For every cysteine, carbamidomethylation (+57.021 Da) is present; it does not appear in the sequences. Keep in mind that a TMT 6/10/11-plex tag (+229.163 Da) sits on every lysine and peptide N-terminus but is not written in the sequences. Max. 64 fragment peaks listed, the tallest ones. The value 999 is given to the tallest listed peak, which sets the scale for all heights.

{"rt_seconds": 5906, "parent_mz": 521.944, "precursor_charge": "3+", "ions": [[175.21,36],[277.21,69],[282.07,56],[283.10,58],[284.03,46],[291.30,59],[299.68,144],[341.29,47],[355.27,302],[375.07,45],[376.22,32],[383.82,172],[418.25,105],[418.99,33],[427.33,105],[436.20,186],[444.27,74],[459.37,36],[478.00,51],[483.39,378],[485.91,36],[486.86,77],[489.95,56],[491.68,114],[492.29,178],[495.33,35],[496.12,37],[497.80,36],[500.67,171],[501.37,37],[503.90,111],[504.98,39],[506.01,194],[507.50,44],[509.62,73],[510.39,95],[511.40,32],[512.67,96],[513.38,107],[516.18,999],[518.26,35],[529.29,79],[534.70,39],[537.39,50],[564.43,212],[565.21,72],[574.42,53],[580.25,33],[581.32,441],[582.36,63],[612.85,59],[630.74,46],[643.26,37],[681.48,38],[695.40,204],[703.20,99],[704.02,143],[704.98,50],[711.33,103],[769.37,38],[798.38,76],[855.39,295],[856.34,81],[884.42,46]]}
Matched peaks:
y1 +R: 175.21
y4 +GGF: 436.20
y6 +FQ: 711.33
y7 +S: 798.38
y8 +G: 855.39
b2 +LT: 444.27
b3 +H: 581.32
b4²⁺ +Q: 355.27
b5²⁺ +G: 383.82
b6²⁺ +S: 427.33
b7²⁺ +F: 500.67
b11²⁺: 695.40
y9-H2O²⁺: 483.39
b6-H2O²⁺ or y4-H2O: 418.25
precursor-H2O³⁺: 516.18
b3 M+1: 582.36
y8 M+1: 856.34
Candidate: LTHQGSFQGGFR
Match confidence: 0.99
PTMs: only the fixed ones
Chemical formula: C67[13C]4H107N20[15N]O19
Calculated mass: 1562.8157 Da
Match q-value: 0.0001
Observed mass: 1562.810 Da
Cleavage: one end was not made by the enzyme

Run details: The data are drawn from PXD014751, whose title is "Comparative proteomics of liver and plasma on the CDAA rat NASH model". This one is from Rattus norvegicus. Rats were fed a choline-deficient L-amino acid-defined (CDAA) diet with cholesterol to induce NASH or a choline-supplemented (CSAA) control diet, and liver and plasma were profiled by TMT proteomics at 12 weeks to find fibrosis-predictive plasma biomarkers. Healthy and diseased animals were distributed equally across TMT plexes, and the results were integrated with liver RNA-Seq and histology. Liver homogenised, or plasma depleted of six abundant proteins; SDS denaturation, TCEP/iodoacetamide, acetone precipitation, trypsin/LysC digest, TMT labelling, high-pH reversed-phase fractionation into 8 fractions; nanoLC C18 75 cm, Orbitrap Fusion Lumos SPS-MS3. Conditions of this sample: strain: Han Wistar (RjHan:WI); time: 12 weeks on diet; diet: CDAA and CSAA animals mixed in one TMT plex. The proteins underwent trypsin digestion. Fragmentation: CID; instrument: Orbitrap Fusion Lumos. Fragment m/z values are accurate only to about 0.5.